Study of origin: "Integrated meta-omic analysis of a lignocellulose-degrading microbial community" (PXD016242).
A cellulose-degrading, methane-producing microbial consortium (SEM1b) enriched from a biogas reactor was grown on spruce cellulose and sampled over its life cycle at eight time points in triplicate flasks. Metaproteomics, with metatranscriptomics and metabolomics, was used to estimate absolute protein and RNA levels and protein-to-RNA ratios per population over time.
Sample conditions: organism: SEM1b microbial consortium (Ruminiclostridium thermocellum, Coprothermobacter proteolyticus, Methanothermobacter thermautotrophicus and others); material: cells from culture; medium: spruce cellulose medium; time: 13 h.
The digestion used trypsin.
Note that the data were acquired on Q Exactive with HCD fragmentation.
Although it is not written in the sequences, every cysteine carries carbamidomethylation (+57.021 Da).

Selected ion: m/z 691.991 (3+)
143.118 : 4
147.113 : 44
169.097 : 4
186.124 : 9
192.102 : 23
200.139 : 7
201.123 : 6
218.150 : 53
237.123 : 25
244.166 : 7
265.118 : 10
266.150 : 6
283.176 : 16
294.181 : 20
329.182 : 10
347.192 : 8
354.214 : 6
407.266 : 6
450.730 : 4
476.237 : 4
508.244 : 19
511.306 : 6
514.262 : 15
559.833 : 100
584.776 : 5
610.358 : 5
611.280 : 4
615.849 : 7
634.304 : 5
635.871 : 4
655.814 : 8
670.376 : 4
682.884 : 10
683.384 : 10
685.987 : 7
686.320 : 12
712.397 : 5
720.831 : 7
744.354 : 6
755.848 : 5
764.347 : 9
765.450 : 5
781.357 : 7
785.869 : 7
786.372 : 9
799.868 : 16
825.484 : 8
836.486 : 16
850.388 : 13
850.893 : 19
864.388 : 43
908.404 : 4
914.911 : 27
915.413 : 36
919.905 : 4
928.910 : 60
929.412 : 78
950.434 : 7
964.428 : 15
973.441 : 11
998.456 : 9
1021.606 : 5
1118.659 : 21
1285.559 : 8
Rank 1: IERDTERDFFMSAEEAK
Probability: 99%
Intensity explained: 47% | Backbone bonds with an ion: 11 of 16 | Protein match: ATP-dependent Clp protease proteolytic subunit (clpP, A3DJ10) | Protein's organism: Acetivibrio thermocellus | Precursor neutral mass: 2072.951 Da
Fragment annotation: {"y1": 147.113, "y2-H2O": 200.139, "y2-NH3": 201.123, "y2": 218.150, "y3-H2O": 329.182, "y3": 347.192, "b7++": 450.730, "y4": 476.237, "b8++": 508.244, "b4": 514.262, "y15+++": 611.280, "y6": 634.304, "parent-H2O+++": 685.987, "parent-NH3+++": 686.320, "b11++": 720.831, "b6": 744.354, "b12++": 764.347, "b13++": 799.868, "b14++": 864.388, "b15-H2O++": 919.905, "b15++": 928.910, "b15++ iso1": 929.412, "b16++": 964.428, "b8-NH3": 998.456}